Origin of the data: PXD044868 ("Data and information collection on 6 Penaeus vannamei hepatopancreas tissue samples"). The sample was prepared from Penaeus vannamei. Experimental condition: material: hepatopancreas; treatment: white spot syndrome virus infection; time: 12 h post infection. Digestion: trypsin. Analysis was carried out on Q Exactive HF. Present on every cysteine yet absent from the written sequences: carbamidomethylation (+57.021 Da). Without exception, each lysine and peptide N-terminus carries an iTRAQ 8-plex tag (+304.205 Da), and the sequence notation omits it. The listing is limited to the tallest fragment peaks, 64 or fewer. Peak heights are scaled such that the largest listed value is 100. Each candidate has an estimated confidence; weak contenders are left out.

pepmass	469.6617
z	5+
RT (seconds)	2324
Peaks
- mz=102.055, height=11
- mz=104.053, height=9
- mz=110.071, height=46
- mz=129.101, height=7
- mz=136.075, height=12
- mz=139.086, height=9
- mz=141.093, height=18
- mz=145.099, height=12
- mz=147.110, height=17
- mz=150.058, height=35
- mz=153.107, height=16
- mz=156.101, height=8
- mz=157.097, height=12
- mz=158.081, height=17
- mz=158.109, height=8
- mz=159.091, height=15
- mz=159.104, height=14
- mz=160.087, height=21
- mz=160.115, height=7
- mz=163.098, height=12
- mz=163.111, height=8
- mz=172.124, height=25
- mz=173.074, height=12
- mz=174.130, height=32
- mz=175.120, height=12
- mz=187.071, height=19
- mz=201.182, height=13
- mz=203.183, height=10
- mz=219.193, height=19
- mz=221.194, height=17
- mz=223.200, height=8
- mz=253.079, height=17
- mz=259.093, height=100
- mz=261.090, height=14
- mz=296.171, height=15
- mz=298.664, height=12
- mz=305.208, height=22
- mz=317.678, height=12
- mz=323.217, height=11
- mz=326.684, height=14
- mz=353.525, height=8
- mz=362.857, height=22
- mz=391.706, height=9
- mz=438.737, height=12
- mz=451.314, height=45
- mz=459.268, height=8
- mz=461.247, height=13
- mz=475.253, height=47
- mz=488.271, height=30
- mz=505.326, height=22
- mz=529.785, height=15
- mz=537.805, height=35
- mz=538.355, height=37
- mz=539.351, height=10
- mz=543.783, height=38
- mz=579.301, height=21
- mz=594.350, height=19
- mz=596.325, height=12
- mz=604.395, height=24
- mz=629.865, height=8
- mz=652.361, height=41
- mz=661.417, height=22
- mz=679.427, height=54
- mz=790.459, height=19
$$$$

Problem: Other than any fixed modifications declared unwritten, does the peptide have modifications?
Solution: No modifications to list.

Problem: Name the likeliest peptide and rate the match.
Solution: DRPFEHALVVGIDRYPR
P(correct): 0.99

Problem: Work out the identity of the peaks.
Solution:
  475.253 b5++
  110.071 imm(H)
  543.783 b6++
  537.805 y9++
  488.271 y8++
  362.857 b6+++
  579.301 b7++
  594.350 y10++
  296.171 y4++
  136.075 imm(Y)
  175.120 y1+
  438.737 y7++
  102.055 imm(E)
  629.865 y11++

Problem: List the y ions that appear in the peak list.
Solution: y1, y4, y7, y8, y9, y10 and y11.

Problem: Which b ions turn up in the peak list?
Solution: b5, b6 and b7.

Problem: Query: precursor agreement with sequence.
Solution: The calculated m/z equals 469.6624; accordingly, the error equals -1.4 ppm.

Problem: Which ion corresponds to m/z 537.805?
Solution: For m/z 537.805, the assignment is y9++: the last 9 residues (VVGIDRYPR), charge 2+.